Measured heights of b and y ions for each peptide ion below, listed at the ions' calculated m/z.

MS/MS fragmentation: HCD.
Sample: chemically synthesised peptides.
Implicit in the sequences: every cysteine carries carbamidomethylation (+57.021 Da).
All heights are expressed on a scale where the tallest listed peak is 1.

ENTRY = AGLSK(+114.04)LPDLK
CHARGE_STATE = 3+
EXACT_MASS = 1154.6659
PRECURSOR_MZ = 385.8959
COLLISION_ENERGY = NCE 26
472.277, 1.00 "y4"
260.197, 0.53 "y2"
585.361, 0.22 "y5"
571.320, 0.19 "b5"
236.642, 0.18 "y4 2+"
457.769, 0.11 "y7 2+"
375.224, 0.10 "y3"
514.311, 0.09 "y8 2+"
129.066, 0.08 "b2"
147.113, 0.08 "y1"
242.150, 0.08 "b3"
914.531, 0.08 "y7"
684.404, 0.05 "b6"
542.822, 0.04 "y9 2+"
293.184, 0.03 "y5 2+"
329.182, 0.03 "b4"
414.253, 0.03 "y6 2+"
827.499, 0.03 "y6"
286.164, 0.02 "b5 2+"
END

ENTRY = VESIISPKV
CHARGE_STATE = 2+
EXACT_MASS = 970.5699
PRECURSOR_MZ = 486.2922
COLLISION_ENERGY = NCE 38
343.234, 1.00 "y3"
430.266, 0.51 "y4"
229.118, 0.44 "b2"
246.181, 0.34 "y2"
743.466, 0.25 "y7"
543.350, 0.16 "y5"
316.150, 0.14 "b3"
872.509, 0.08 "y8"
656.434, 0.04 "y6"
854.498, 0.04 "b8"
118.086, 0.01 "y1"
END

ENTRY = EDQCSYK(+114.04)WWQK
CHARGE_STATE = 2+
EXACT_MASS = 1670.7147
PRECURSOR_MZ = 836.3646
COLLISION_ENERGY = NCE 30
647.330, 1.00 "y4"
1139.563, 0.82 "y7"
461.251, 0.79 "y3"
889.468, 0.70 "y5"
1299.594, 0.55 "y8"
1052.531, 0.51 "y6"
275.171, 0.44 "y2"
147.113, 0.35 "y1"
1025.399, 0.17 "b7"
373.135, 0.16 "b3"
533.166, 0.11 "b4"
650.301, 0.11 "y8 2+"
245.077, 0.09 "b2"
714.330, 0.07 "y9 2+"
1211.479, 0.07 "b8"
783.261, 0.05 "b6"
1397.558, 0.05 "b9"
570.285, 0.04 "y7 2+"
620.198, 0.04 "b5"
771.843, 0.04 "y10 2+"
526.769, 0.03 "y6 2+"
END

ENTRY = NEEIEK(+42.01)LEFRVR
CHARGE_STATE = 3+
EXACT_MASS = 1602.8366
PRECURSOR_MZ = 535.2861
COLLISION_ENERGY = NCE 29
680.883, 1.00 "y10 2+"
616.362, 0.64 "y9 2+"
559.819, 0.47 "y8 2+"
495.298, 0.18 "y7 2+"
745.404, 0.16 "y11 2+"
244.093, 0.12 "b2"
373.135, 0.06 "b3"
410.245, 0.06 "y6 2+"
175.119, 0.04 "y1"
353.703, 0.03 "y5 2+"
289.182, 0.02 "y4 2+"
577.357, 0.01 "y4"
END

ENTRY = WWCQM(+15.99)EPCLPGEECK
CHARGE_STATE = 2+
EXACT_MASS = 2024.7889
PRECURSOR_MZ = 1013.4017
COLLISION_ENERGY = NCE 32
719.303, 1.00 "y6"
1089.470, 0.53 "y9"
307.143, 0.13 "y2"
373.166, 0.12 "b2"
832.387, 0.10 "y7"
533.197, 0.09 "b3"
622.250, 0.08 "y5"
1218.513, 0.08 "y10"
436.186, 0.06 "y3"
1365.548, 0.05 "y11"
937.333, 0.04 "b6"
808.291, 0.03 "b5"
992.418, 0.02 "y8"
1307.501, 0.02 "b9"
147.113, 0.01 "y1"
661.255, 0.01 "b4"
1653.638, 0.01 "y13"
END

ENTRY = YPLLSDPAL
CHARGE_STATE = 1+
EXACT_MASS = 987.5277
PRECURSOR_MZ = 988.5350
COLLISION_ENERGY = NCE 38
261.123, 1.00 "b2"
374.207, 0.50 "b3"
300.192, 0.36 "y3"
487.292, 0.18 "b4"
689.350, 0.08 "b6"
203.139, 0.07 "y2"
415.219, 0.04 "y4"
574.324, 0.03 "b5"
132.102, 0.01 "y1"
END

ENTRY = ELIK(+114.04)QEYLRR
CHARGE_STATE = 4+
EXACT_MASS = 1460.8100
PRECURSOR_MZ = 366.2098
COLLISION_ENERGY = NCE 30
432.738, 1.00 "y6 2+"
368.709, 0.40 "y5 2+"
304.187, 0.26 "y4 2+"
175.119, 0.24 "y1"
553.807, 0.20 "y7 2+"
243.134, 0.04 "b2"
407.235, 0.03 "y8 3+"
607.367, 0.03 "y4"
610.349, 0.03 "y8 2+"
222.656, 0.02 "y3 2+"
736.410, 0.02 "y5"
331.220, 0.01 "y2"
444.930, 0.01 "y9 3+"
END

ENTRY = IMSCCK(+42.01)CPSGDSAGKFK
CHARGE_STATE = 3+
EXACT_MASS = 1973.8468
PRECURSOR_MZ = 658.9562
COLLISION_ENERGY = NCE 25
865.868, 1.00 "y15 2+"
931.389, 0.22 "y16 2+"
497.254, 0.13 "y10 2+"
993.500, 0.13 "y10"
245.132, 0.11 "b2"
822.331, 0.10 "b6"
577.269, 0.07 "y11 2+"
742.337, 0.06 "y13 2+"
809.415, 0.05 "y8"
662.322, 0.04 "y12 2+"
637.367, 0.02 "y6"
147.113, 0.01 "y1"
332.164, 0.01 "b3"
411.669, 0.01 "b6 2+"
479.298, 0.01 "y4"
1153.531, 0.01 "y11"
END

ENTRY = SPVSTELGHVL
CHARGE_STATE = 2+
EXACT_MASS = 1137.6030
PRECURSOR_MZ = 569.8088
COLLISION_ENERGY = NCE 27
855.457, 1.00 "y8"
454.727, 0.54 "b9 2+"
185.092, 0.43 "b2"
284.160, 0.41 "b3"
526.293, 0.40 "y10 2+"
954.525, 0.36 "y9"
768.425, 0.30 "y7"
504.261, 0.26 "b10 2+"
425.251, 0.16 "y4"
667.377, 0.16 "y6"
371.193, 0.15 "b4"
538.335, 0.15 "y5"
908.447, 0.14 "b9"
231.170, 0.08 "y2"
368.229, 0.07 "y3"
601.283, 0.06 "b6"
714.367, 0.04 "b7"
771.388, 0.04 "b8"
477.766, 0.03 "y9 2+"
132.102, 0.02 "y1"
384.716, 0.02 "y7 2+"
472.240, 0.02 "b5"
1007.516, 0.02 "b10"
1051.578, 0.01 "y10"
END

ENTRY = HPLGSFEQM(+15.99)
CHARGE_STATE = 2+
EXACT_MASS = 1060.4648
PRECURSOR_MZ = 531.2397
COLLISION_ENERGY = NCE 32
166.053, 1.00 "y1"
235.119, 0.43 "b2"
768.367, 0.30 "b7"
639.325, 0.29 "b6"
896.426, 0.16 "b8"
492.257, 0.14 "b5"
294.112, 0.10 "y2"
348.203, 0.06 "b3"
405.224, 0.05 "b4"
384.687, 0.03 "b7 2+"
570.223, 0.02 "y4"
END

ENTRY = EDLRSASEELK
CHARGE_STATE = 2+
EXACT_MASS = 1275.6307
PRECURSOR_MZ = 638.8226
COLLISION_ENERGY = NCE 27
516.788, 1.00 "y9 2+"
260.197, 0.20 "y2"
1017.448, 0.20 "b9"
147.113, 0.14 "y1"
1130.532, 0.11 "b10"
888.406, 0.06 "b8"
509.228, 0.03 "b9 2+"
574.301, 0.03 "y10 2+"
END

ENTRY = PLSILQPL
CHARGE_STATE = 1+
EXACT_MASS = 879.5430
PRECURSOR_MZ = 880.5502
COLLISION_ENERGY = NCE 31
411.260, 1.00 "b4"
298.176, 0.90 "b3"
524.344, 0.68 "b5"
652.403, 0.68 "b6"
229.155, 0.46 "y2"
211.144, 0.39 "b2"
132.102, 0.11 "y1"
357.213, 0.09 "y3"
END

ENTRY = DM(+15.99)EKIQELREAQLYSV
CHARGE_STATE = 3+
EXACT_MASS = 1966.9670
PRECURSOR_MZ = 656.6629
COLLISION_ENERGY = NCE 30
205.118, 1.00 "y2"
744.362, 0.67 "b12 2+"
118.086, 0.33 "y1"
800.904, 0.32 "b13 2+"
263.070, 0.15 "b2"
680.332, 0.15 "b11 2+"
392.112, 0.11 "b3"
633.291, 0.07 "b5"
368.182, 0.06 "y3"
882.435, 0.05 "b14 2+"
520.207, 0.04 "b4"
644.814, 0.03 "b10 2+"
580.292, 0.02 "b9 2+"
890.392, 0.02 "b7"
925.951, 0.02 "b15 2+"
481.266, 0.01 "y4"
604.320, 0.01 "y10 2+"
END

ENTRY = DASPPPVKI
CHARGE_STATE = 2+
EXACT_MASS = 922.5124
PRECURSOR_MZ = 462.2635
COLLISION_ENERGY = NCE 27
650.424, 1.00 "y6"
553.371, 0.75 "y5"
325.715, 0.73 "y6 2+"
187.071, 0.54 "b2"
737.456, 0.29 "y7"
274.103, 0.24 "b3"
369.231, 0.16 "y7 2+"
456.318, 0.16 "y4"
277.189, 0.13 "y5 2+"
260.197, 0.10 "y2"
132.102, 0.06 "y1"
371.156, 0.01 "b4"
468.209, 0.01 "b5"
664.330, 0.01 "b7"
END